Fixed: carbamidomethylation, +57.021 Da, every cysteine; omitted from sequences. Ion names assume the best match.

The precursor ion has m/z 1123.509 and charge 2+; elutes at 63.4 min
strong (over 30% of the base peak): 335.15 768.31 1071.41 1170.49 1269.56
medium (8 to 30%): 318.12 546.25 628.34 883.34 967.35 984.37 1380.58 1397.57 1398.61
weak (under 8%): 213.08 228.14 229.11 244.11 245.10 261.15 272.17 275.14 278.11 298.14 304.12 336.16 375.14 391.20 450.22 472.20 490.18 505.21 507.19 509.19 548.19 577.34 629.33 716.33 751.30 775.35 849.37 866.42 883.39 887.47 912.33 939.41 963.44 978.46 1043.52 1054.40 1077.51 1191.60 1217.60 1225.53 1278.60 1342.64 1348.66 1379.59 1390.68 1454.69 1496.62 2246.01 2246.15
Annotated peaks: 1071.41 is y9 | 768.31 is y6 | 1170.49 is y10 | 335.15 is y2 | 1269.56 is y11 | 984.37 is y8 | 883.34 is y7 | 1380.58 is y12-NH3 | 318.12 is y2-NH3 | 967.35 is y8-NH3 | 507.19 is y4 | 509.19 is internal YTED | 1054.40 is y9-NH3 | 1379.59 is y12-H2O | 2246.01 is parent
Peptide matches:
1. GILGYTEDQVVSTDFNGDCR (90%)
Chemical formula: C94H144N26O36S
Theoretical neutral mass: 2244.9957 Da
Cleavages seen: 8 of 19
Protein: Glyceraldehyde-3-phosphate dehydrogenase (LOC110496191, A0A8C7UXW5)
Position in protein: 289-308
Neutral mass: 2245.003 Da

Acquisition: Organism: Oncorhynchus mykiss. Proteins were digested with trypsin. The peptides were measured on TripleTOF 5600.